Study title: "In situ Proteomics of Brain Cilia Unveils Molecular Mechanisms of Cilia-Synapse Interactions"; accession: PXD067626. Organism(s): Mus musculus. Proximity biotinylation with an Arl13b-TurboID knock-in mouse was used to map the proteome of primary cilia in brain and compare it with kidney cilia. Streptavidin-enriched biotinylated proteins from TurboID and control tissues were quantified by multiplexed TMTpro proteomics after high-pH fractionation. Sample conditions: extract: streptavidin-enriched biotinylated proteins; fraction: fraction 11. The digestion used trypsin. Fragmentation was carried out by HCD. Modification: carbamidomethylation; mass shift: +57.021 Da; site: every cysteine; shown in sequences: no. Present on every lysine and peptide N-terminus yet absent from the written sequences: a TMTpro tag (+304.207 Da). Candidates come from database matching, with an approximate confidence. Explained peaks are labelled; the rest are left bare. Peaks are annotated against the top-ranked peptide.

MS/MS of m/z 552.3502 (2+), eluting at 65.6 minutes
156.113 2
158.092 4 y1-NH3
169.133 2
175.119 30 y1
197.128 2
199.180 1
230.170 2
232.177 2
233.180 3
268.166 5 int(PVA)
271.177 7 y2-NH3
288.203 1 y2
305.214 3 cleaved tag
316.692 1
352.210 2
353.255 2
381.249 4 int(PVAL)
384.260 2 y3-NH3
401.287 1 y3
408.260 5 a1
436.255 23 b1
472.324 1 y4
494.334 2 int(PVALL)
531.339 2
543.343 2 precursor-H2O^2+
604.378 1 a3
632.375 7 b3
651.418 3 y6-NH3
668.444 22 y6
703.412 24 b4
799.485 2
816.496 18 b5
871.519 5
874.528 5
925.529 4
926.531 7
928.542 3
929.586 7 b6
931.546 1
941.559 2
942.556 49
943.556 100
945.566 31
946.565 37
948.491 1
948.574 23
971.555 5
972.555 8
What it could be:
- MPVALLR [fairly confident]
Calculated monoisotopic mass: 1102.6857 Da | Explained intensity: 36% | Bonds covered: 5 of 6 | From protein: Anaphase-promoting complex subunit 2 (Anapc2, Q8BZQ7) | Taxon: Mus musculus | Order not shown by the fragments: P2-V3